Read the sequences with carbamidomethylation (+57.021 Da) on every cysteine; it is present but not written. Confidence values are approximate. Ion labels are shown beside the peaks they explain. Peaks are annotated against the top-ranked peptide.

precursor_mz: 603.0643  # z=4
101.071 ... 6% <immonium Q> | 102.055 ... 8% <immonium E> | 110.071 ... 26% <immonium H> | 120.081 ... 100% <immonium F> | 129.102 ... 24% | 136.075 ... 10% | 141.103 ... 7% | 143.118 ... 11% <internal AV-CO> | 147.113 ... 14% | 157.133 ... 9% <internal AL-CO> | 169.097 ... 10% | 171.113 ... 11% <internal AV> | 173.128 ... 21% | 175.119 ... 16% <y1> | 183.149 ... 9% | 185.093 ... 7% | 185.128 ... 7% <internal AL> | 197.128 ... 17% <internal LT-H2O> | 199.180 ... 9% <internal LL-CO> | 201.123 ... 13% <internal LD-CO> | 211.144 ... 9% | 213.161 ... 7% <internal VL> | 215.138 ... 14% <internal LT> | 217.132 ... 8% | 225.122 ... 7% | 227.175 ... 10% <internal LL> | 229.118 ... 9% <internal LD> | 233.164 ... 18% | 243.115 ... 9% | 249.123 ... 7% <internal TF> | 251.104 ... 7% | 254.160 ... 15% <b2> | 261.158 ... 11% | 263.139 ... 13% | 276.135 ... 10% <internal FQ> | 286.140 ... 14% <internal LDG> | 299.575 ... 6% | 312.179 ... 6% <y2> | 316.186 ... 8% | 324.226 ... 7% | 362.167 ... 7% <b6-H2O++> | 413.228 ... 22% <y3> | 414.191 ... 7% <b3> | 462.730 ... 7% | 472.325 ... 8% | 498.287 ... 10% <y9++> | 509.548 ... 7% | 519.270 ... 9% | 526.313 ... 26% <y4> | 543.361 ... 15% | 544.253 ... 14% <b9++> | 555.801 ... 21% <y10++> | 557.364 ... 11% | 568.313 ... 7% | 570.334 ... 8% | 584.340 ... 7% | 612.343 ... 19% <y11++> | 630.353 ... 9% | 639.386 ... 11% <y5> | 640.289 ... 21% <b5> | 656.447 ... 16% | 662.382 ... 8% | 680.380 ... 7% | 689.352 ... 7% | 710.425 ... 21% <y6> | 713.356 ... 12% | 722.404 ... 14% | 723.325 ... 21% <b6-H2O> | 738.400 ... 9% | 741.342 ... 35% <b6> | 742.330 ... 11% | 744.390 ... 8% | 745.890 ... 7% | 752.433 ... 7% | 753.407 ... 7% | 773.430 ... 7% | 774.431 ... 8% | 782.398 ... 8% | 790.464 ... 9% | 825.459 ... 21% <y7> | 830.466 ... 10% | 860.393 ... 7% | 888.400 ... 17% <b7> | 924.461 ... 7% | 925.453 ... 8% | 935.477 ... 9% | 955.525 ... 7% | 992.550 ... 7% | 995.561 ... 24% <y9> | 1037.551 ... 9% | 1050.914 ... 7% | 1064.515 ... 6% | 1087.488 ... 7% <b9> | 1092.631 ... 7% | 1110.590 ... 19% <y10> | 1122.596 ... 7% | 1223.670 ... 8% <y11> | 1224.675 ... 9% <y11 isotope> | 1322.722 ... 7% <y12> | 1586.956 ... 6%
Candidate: RPCPETFQAVLDGLDALLTHR (99%)
Mods: only the fixed ones
Matched intensity: 56%
Bond coverage: 16 of 20
Measured neutral mass: 2408.228 Da
Order taken from the database: R1-P2, P4-E5, Q8-A9, G13-L14

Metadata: Conditions of this sample: run type: standard. Fragmentation technique: HCD. Source: synthetic peptides.